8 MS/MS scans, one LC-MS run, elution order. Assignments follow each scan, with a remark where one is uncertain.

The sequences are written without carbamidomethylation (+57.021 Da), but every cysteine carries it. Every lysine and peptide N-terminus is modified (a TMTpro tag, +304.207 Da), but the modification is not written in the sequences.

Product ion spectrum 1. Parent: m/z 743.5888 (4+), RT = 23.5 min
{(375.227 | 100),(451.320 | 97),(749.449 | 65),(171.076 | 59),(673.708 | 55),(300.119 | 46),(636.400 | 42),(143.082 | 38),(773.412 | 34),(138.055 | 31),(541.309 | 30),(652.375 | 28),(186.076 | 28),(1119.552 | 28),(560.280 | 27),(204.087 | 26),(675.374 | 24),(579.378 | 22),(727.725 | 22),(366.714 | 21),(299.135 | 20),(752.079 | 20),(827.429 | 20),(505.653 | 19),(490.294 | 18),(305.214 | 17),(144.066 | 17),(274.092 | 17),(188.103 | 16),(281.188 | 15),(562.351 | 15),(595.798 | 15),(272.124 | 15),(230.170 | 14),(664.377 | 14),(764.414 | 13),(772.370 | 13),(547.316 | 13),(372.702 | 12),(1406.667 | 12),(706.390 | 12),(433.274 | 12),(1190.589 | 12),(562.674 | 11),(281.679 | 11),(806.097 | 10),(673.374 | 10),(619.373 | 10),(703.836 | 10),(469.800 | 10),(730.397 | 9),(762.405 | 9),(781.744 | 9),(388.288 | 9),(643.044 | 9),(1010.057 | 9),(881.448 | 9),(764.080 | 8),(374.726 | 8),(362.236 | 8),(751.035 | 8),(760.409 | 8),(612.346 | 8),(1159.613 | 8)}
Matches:
- GAGGQSM[Oxidation]SEAPTGDHAPAPTR plus O-linked sugar of composition HexNAc1Hex1NeuAc1 (+656.228 Da), site not determined (confidence 90%)
Peaks accounted for: 138.055 oxonium HexNAc fragment | 144.066 oxonium HexNAc fragment | 186.076 oxonium HexNAc-H2O | 204.087 oxonium HexNAc | 274.092 oxonium NeuAc-H2O | 305.214 intact tag | 362.236 b(1) | 433.274 b(2) | 490.294 b(3) | 541.309 y(5) | 547.316 b(4) | 560.280 y(11)++ | 595.798 y(12)++ | 612.346 y(6) | 675.374 b(5) | 703.836 y(14)++ | 762.405 b(6) | 772.370 Y0+++ | 1119.552 y(11) | 1190.589 y(12) | 1406.667 y(14)

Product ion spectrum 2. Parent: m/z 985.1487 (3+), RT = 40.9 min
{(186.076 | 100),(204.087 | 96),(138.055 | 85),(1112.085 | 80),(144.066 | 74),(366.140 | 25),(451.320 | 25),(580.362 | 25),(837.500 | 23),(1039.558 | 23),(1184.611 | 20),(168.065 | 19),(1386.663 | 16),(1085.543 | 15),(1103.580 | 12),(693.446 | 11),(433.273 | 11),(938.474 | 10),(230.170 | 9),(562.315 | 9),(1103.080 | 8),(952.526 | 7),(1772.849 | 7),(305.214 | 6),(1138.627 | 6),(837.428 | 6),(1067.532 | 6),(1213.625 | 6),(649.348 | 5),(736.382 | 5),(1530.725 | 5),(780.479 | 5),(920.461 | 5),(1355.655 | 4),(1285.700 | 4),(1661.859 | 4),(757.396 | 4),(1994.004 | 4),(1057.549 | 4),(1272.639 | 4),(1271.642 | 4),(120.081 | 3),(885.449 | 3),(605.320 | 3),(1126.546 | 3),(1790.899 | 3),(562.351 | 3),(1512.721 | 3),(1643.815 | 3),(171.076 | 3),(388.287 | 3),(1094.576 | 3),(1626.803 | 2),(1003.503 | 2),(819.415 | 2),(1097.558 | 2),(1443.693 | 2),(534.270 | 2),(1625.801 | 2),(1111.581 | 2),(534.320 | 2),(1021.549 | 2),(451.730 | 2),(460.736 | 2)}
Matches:
- QESSTTFVSDGSLEK, carrying O-linked sugar of composition HexNAc2Hex2 (+730.264 Da) at an undetermined site (confidence 90%)
Peaks accounted for: 120.081 F immonium | 138.055 oxonium HexNAc fragment | 144.066 oxonium HexNAc fragment | 168.065 oxonium HexNAc-2H2O | 186.076 oxonium HexNAc-H2O | 204.087 oxonium HexNAc | 305.214 intact tag | 366.140 oxonium HexHexNAc | 433.273 b(1) | 451.320 y(1) | 534.320 a(2) | 562.315 b(2) | 562.351 y(2)-H2O | 580.362 y(2) | 649.348 b(3) | 693.446 y(3) | 736.382 b(4) | 780.479 y(4) | 819.415 b(5)-H2O | 837.428 b(5) | 837.500 y(5) | 920.461 b(6)-H2O | 938.474 b(6) | 952.526 y(6) | 1021.549 y(7)-H2O | 1039.558 y(7) | 1057.549 a(7) | 1067.532 b(7)-H2O | 1085.543 b(7) | 1112.085 Y0++ | 1138.627 y(8) | 1184.611 b(8) | 1213.625 Y1++ | 1271.642 b(9) | 1272.639 b(9) isotope | 1285.700 y(9) | 1386.663 b(10) | 1443.693 b(11) | 1512.721 b(12)-H2O | 1530.725 b(12) | 1625.801 b(13)-H2O | 1626.803 b(13)-H2O isotope | 1643.815 b(13) | 1661.859 y(13) | 1772.849 b(14) | 1790.899 y(14)

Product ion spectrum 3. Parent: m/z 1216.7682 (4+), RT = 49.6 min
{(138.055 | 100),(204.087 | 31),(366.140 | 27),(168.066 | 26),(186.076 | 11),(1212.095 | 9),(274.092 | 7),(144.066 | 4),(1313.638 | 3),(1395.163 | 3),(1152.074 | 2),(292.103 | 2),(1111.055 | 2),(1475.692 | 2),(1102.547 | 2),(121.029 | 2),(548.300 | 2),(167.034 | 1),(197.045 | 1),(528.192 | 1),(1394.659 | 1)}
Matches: no reliable match

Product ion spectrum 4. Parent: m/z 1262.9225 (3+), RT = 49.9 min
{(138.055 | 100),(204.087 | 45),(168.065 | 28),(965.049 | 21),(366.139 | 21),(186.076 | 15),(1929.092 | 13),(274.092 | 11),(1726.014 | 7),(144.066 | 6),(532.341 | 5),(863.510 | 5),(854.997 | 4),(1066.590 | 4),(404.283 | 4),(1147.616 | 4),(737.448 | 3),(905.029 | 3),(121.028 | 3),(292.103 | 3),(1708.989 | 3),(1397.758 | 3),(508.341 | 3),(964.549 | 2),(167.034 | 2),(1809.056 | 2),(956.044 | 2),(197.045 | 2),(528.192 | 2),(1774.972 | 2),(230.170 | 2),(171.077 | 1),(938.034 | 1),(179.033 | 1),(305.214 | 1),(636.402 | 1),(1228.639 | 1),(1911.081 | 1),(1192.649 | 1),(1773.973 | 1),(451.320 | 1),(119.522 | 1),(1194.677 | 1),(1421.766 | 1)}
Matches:
- VQPFNVTQGK with an N-glycan of about 2061 Da, composition not settled (confidence 90%)
Peaks accounted for: 138.055 oxonium HexNAc fragment | 144.066 oxonium HexNAc fragment | 168.065 oxonium HexNAc-2H2O | 186.076 oxonium HexNAc-H2O | 204.087 oxonium HexNAc | 305.214 intact tag | 366.139 oxonium HexHexNAc | 404.283 b(1) | 451.320 y(1) | 508.341 y(2) | 528.192 oxonium Hex2HexNAc | 532.341 b(2) | 636.402 y(3) | 737.448 y(4) | 863.510 Y0++ | 965.049 Y1++ | 1066.590 Y2++ | 1147.616 Y3++ | 1194.677 y(8) | 1228.639 Y4++ | 1726.014 Y0 | 1929.092 Y1

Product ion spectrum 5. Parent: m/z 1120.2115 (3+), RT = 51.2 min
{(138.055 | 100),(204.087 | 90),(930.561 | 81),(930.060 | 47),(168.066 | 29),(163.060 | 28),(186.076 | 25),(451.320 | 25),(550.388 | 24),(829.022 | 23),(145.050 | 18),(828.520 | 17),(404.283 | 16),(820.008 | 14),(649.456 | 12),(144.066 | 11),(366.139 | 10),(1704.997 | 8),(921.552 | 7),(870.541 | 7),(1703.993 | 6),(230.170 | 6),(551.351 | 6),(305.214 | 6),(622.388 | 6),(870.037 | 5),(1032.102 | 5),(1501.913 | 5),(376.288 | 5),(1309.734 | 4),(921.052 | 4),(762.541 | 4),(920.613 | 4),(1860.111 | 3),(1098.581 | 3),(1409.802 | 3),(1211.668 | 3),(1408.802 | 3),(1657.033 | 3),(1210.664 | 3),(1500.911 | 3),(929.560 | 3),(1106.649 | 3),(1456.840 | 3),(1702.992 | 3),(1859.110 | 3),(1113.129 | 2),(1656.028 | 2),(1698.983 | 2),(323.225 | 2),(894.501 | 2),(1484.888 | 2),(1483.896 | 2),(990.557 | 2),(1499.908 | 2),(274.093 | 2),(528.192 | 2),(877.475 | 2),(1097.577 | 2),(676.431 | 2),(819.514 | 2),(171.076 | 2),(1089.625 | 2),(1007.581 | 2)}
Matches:
- VFAN[Glycan:HexNAc2Hex8]GTLVVK (confidence 90%)
Bonds covered: 8 of 9
Protein's organism: Homo sapiens
Peaks accounted for: 138.055 oxonium HexNAc fragment | 144.066 oxonium HexNAc fragment | 168.066 oxonium HexNAc-2H2O | 186.076 oxonium HexNAc-H2O | 204.087 oxonium HexNAc | 305.214 intact tag | 366.139 oxonium HexHexNAc | 376.288 a(1) | 404.283 b(1) | 451.320 y(1) | 528.192 oxonium Hex2HexNAc | 550.388 y(2) | 551.351 b(2) | 622.388 b(3) | 649.456 y(3) | 762.541 y(4) | 828.520 Y0++ | 829.022 Y0++ isotope | 877.475 b(6)-NH3 | 894.501 b(6) | 920.613 y(6) | 930.060 Y1++ | 930.561 Y1++ isotope | 990.557 b(7)-NH3 | 1007.581 b(7) | 1089.625 b(8)-NH3 | 1106.649 b(8) | 1656.028 Y0 | 1657.033 Y0 isotope | 1859.110 Y1 | 1860.111 Y1 isotope

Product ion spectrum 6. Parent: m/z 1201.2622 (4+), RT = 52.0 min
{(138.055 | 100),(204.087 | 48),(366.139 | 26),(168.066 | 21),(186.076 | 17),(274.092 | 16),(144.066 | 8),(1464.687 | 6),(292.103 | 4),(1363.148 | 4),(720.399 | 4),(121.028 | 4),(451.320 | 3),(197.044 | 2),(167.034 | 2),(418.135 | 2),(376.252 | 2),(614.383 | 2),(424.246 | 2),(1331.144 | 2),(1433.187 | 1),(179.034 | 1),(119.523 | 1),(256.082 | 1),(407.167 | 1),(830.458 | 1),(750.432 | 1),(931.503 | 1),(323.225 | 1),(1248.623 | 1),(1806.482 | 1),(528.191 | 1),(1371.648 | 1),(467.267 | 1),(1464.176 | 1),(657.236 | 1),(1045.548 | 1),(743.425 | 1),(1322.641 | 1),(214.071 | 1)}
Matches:
- AWGTPCEM[Oxidation]CPAVN[Glycan:HexNAc4Hex6NeuAc1]TSEYK selected as M+1 (confidence 90%)
Bonds covered: 8 of 17
Protein's organism: Homo sapiens
Peaks accounted for: 138.055 oxonium HexNAc fragment | 144.066 oxonium HexNAc fragment | 168.066 oxonium HexNAc-2H2O | 186.076 oxonium HexNAc-H2O | 204.087 oxonium HexNAc | 274.092 oxonium NeuAc-H2O | 292.103 oxonium NeuAc | 366.139 oxonium HexHexNAc | 376.252 b(1) | 451.320 y(1) | 528.191 oxonium Hex2HexNAc | 614.383 y(2) | 657.236 oxonium HexHexNAcNeuAc | 720.399 b(4) | 743.425 y(3) | 830.458 y(4) | 931.503 y(5) | 1045.548 y(6) | 1363.148 Y0++ | 1464.687 Y1++

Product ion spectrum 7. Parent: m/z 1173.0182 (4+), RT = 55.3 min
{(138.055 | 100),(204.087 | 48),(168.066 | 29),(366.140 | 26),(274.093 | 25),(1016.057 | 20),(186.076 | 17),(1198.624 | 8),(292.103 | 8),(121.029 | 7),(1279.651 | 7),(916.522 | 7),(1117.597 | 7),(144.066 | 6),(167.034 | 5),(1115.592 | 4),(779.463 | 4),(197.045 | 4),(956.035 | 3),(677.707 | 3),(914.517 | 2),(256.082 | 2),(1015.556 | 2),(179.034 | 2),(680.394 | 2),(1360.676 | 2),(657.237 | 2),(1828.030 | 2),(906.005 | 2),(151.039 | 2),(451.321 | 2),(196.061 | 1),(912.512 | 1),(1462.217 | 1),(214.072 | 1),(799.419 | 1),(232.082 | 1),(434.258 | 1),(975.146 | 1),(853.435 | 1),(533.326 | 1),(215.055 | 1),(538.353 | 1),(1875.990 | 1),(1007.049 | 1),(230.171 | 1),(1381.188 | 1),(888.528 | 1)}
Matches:
- EVFVHPN[Glycan:HexNAc5Hex6NeuAc3]YSK (confidence 90%)
Bonds covered: 7 of 9
Protein's organism: Homo sapiens
Peaks accounted for: 138.055 oxonium HexNAc fragment | 144.066 oxonium HexNAc fragment | 168.066 oxonium HexNAc-2H2O | 186.076 oxonium HexNAc-H2O | 204.087 oxonium HexNAc | 274.093 oxonium NeuAc-H2O | 292.103 oxonium NeuAc | 366.140 oxonium HexHexNAc | 434.258 b(1) | 451.321 y(1) | 533.326 b(2) | 538.353 y(2) | 657.237 oxonium HexHexNAcNeuAc | 677.707 Y1+++ | 680.394 b(3) | 779.463 b(4) | 799.419 Y3+++ | 853.435 Y4+++ | 888.528 a(5) | 912.512 y(5) | 914.517 Y0++ | 916.522 b(5) | 1016.057 Y1++ | 1117.597 Y2++ | 1198.624 Y3++ | 1279.651 Y4++ | 1360.676 b(9)-NH3 | 1828.030 Y0

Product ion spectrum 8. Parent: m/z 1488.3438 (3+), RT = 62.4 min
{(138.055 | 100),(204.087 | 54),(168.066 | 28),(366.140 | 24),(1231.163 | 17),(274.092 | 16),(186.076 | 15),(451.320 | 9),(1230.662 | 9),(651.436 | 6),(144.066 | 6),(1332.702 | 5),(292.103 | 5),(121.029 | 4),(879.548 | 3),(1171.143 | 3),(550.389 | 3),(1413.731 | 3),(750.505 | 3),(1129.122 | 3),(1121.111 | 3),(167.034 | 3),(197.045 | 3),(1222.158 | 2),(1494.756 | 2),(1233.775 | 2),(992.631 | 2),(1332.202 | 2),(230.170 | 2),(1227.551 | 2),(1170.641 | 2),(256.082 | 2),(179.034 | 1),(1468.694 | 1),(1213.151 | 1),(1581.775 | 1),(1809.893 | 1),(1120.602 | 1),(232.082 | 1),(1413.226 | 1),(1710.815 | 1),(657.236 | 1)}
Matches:
- N[Glycan:HexNAc4Hex5NeuAc2]TTCQDLQIEVTVK selected as M+1 (confidence 90%)
Bonds covered: 7 of 13
Peaks accounted for: 138.055 oxonium HexNAc fragment | 144.066 oxonium HexNAc fragment | 168.066 oxonium HexNAc-2H2O | 186.076 oxonium HexNAc-H2O | 204.087 oxonium HexNAc | 274.092 oxonium NeuAc-H2O | 292.103 oxonium NeuAc | 366.140 oxonium HexHexNAc | 451.320 y(1) | 550.389 y(2) | 651.436 y(3) | 657.236 oxonium HexHexNAcNeuAc | 750.505 y(4) | 879.548 y(5) | 992.631 y(6) | 1129.122 Y0++ | 1230.662 Y1++ | 1231.163 Y1++ isotope | 1233.775 y(8) | 1332.202 Y2++ | 1332.702 Y2++ isotope | 1413.226 Y3++ | 1413.731 Y3++ isotope

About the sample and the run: The biological source of the sample is Homo sapiens. Sample details: material: aortic valve leaflet; extract: guanidine HCl extract, glycopeptide enriched (HILIC-Z); multiplexed groups: control valve, noncalcified and calcified regions of diseased valve, pooled reference. enzyme=trypsin. Fragmentation by HCD; spectra measured on Orbitrap Ascend.